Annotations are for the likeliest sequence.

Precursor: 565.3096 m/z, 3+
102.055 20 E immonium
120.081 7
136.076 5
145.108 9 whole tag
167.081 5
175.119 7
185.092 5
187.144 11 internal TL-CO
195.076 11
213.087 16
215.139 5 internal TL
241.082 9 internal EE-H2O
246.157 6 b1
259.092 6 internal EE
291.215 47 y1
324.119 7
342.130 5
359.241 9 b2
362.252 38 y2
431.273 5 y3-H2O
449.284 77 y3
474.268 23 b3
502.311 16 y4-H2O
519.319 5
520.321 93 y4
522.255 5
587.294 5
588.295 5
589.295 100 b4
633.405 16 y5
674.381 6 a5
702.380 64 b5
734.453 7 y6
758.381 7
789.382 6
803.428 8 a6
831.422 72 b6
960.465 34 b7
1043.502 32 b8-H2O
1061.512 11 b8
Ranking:
* [iTRAQ4plex]-TIDDLEETLASAK[iTRAQ4plex]: 99%
Modified residues: an iTRAQ 4-plex tag on the N-terminus and an iTRAQ 4-plex tag on K13; Monoisotopic mass: 1692.9025 Da; Precursor error: +2.6 ppm; Backbone bonds with an ion: 12 of 12; Protein match: Isoform 2 of Tropomyosin beta chain (Tpm2, P58774-2); Protein's organism: Mus musculus; Measured neutral mass: 1692.907 Da; Order not fixed by the main ion series: none

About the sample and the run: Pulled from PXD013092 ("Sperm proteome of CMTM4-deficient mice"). The origin of the sample is Mus musculus. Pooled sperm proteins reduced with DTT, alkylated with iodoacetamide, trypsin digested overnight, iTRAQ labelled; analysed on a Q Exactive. Sample conditions: material: sperm; itraq mix: Cmtm4 knockout and wild type. Proteolysis was carried out with trypsin. Instrument for these spectra: Q Exactive.